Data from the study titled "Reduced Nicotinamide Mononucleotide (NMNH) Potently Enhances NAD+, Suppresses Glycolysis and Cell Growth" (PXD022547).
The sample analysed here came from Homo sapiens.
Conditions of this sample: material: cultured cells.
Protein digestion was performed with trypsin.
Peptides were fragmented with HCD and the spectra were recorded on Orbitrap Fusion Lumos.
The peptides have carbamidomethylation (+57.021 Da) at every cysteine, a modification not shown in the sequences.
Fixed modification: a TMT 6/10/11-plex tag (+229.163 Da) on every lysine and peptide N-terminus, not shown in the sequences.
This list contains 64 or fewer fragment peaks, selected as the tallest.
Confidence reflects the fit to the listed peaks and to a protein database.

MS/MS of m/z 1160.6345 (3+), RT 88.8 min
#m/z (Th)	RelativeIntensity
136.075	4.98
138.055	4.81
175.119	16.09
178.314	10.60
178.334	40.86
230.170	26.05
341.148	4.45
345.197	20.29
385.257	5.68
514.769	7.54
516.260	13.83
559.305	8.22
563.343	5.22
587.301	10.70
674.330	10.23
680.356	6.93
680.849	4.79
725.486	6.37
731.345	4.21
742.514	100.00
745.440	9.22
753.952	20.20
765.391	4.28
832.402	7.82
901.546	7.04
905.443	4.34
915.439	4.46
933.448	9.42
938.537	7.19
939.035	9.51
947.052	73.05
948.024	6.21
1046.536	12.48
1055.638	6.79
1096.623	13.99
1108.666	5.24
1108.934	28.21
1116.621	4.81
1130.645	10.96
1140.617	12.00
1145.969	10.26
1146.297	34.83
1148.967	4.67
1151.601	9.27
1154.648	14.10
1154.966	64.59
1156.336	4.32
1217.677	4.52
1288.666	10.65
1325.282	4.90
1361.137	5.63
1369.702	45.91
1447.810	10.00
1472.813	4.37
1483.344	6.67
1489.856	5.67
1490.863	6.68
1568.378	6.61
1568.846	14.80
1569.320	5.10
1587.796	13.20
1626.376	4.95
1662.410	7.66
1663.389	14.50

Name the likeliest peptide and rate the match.
DGNASGTTLLEALDCILPPTRPTDKPLR
Reliability: 99%

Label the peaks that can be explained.
175.119 -> y1; 230.170 -> cleaved tag; 345.197 -> b1; 385.257 -> y3; 516.260 -> b3; 559.305 -> a4; 587.301 -> b4; 674.330 -> b5; 725.486 -> y4-NH3; 731.345 -> b6; 742.514 -> y4; 745.440 -> y11-NH3++; 753.952 -> y11++; 832.402 -> b7; 915.439 -> b8-H2O; 933.448 -> b8; 938.537 -> y14-NH3++; 939.035 -> y14-NH3++ iso1; 947.052 -> y14++; 1046.536 -> b9; 1055.638 -> y7; 1096.623 -> y17++; 1154.648 -> precursor-H2O+++; 1154.966 -> precursor-NH3+++; 1217.677 -> y19++; 1288.666 -> b11; 1369.702 -> b24++; 1489.856 -> y11-NH3; 1490.863 -> y11-NH3 iso1; 1568.378 -> y27++; 1587.796 -> b14

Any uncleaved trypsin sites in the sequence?
No missed sites.

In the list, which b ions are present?
b1, b3, b4, b5, b6, b7, b8, b9, b11, b14 and b24.